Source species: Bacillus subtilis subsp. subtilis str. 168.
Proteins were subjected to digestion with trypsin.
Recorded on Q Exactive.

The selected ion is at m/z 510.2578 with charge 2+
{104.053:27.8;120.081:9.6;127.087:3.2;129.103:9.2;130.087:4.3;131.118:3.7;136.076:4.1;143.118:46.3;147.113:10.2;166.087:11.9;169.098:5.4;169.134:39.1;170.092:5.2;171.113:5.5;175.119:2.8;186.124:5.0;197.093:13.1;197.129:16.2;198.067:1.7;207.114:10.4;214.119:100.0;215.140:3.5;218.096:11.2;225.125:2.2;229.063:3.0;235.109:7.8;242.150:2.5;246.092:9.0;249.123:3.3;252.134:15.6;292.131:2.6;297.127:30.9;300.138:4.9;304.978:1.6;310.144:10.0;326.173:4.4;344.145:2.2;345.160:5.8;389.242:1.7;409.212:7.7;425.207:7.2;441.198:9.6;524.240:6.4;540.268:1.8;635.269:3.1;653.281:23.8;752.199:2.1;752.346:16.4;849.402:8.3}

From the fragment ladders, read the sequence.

Precursor at m/z 510.2578 and 2+, hence neutral mass 1018.501 Da.

y ladder, read from the C-terminal end, beginning with water plus a proton (19.018):
y1 147.113: +128.095 = K
y2 310.144: +163.031 = M(+31.99)
y3 409.212: +99.068 = V
y4 524.240: +115.028 = D
y5 653.281: +129.041 = E
y6 752.346: +99.065 = V
y7 849.402: +97.056 = P
From the final y ion to the full peptide (MH+): 170.11 = possibly A + V, or G + L/I

Result: {170.11}PVEDVM[Dioxidation]K, incomplete where a mass is shown.

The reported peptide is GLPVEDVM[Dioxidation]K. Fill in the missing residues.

- GL: calculated 170.106, observed 170.11
Calculated mass 1018.500 Da; observed 1018.501 Da.

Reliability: highly likely, 90%
Identified fragments: imm. M at 104.053; y1-H2O+ at 129.103; y1-NH3+ at 130.087; a2+ at 143.118; y1+ at 147.113; b2+ at 171.113; y2-H2O+ at 292.131; y2+ at 310.144; internal PVE at 326.173; internal VED at 344.145; y3+ at 409.212; y7++ at 425.207; internal PVED at 441.198; y4+ at 524.240; internal PVEDV at 540.268; y5-H2O+ at 635.269; y5+ at 653.281; y6+ at 752.346; y7+ at 849.402